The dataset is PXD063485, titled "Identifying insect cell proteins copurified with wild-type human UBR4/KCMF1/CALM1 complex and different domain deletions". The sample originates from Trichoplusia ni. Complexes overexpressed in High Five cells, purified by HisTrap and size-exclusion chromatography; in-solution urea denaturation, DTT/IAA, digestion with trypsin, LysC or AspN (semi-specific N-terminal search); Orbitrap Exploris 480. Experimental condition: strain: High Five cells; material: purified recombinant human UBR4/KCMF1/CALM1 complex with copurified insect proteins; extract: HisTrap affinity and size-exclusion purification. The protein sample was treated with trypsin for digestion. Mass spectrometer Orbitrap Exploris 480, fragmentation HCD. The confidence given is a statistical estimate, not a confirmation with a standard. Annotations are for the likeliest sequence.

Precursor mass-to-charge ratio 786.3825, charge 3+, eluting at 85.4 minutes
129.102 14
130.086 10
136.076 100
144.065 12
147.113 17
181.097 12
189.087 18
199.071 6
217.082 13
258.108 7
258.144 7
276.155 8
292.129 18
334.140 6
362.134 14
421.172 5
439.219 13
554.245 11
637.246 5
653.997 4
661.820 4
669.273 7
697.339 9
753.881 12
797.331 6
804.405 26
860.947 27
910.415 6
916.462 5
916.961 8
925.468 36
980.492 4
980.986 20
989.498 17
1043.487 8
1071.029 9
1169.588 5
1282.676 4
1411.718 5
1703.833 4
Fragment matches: 129.102 y1-H2O | 130.086 y1-NH3 | 136.076 imm(Y) | 147.113 y1 | 189.087 a2 | 199.071 b2-H2O | 217.082 b2 | 258.108 int. QE | 258.144 y2-H2O | 276.155 y2 | 292.129 int. YQ | 362.134 b3-H2O | 421.172 int. YQE | 439.219 y3 | 554.245 y4 | 637.246 b5 | 661.820 y10++ | 669.273 y5 | 697.339 y11++ | 753.881 y12++ | 797.331 y6 | 804.405 y13++ | 860.947 y14++ | 910.415 y7 | 916.462 y15-H2O++ | 916.961 y15-NH3++ | 925.468 y15++ | 980.492 y16-H2O++ | 980.986 y16-NH3++ | 989.498 y16++ | 1071.029 y17++
Rank 1: DTYQELTLARQQLQDDYEK
Reliability: 99%
Alternative assignments: none close
Modified residues: none; Elemental formula: C101H157N27O38; Intensity explained: 89%; Source protein: Kinesin-like protein (LOC113504608, A0A7E5WR31); Location: 738-756; Taxon: Trichoplusia ni; Residues the ladder does not order: D1-T2, R10-Q12